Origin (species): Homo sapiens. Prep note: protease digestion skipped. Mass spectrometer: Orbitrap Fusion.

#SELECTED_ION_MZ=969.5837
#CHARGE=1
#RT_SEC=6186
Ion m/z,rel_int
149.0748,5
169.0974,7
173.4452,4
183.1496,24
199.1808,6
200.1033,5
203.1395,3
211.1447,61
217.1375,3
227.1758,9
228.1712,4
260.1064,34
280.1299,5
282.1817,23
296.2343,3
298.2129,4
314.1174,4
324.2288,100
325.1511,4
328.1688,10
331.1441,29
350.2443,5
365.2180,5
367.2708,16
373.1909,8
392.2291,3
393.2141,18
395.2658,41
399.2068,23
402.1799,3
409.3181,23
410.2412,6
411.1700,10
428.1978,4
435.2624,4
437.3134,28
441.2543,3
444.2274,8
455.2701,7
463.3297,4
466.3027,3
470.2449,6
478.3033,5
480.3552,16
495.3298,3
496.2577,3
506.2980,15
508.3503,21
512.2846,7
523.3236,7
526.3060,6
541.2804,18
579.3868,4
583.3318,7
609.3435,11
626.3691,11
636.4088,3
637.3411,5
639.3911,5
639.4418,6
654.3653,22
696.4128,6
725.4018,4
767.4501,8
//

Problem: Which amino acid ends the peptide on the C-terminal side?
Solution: L/I, leucine or isoleucine.

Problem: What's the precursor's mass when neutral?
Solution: M = (m/z − 1.00728) × 1 = 968.576 Da.

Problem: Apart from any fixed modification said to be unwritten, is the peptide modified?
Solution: No.

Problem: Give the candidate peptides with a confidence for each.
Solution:
1) MQAPLLIAL, fairly confident

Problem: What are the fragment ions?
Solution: 260.1064 -> b2; 331.1441 -> b3; 654.3653 -> b6; 541.2804 -> b5; 626.3691 -> a6; 411.1700 -> b4-NH3; 767.4501 -> b7; 639.4418 -> y6; 637.3411 -> b6-NH3; 428.1978 -> b4; 298.2129 -> y3-H2O; 203.1395 -> y2

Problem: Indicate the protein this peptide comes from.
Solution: Ganglioside GM2 activator (GM2A, P17900), residues 5 to 13.